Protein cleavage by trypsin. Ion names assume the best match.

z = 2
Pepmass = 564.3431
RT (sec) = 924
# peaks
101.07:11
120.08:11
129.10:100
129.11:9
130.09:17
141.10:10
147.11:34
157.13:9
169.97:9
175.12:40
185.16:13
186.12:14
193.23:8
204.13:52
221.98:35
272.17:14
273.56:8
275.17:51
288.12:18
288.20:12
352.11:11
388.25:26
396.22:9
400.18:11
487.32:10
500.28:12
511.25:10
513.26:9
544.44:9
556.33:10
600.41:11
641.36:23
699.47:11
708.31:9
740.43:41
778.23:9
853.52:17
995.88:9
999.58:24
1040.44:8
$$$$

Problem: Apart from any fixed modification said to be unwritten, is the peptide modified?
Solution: No.

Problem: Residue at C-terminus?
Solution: The residue is lysine (K).

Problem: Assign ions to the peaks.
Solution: 147.11 = y1, 204.13 = y2, 275.17 = y3, 388.25 = y4, 487.32 = y5, 600.41 = y6, 699.47 = y7, 999.58 = y10, 186.12 = b2, 641.36 = b6, 740.43 = b7, 853.52 = b8, 129.10 = y1-H2O, 130.09 = y1-NH3, 511.25 = b5-NH3, 400.18 = internal GDQV, 101.07 = imm(Q)

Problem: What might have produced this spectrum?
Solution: KGDQVIVIAGK
Certainty: very strong, 99%
Alternatives: none

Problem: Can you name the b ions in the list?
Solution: b2, b6, b7 and b8.

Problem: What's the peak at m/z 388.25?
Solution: The ion y4 accounts for m/z 388.25: the last 4 residues (IAGK), charge 1+.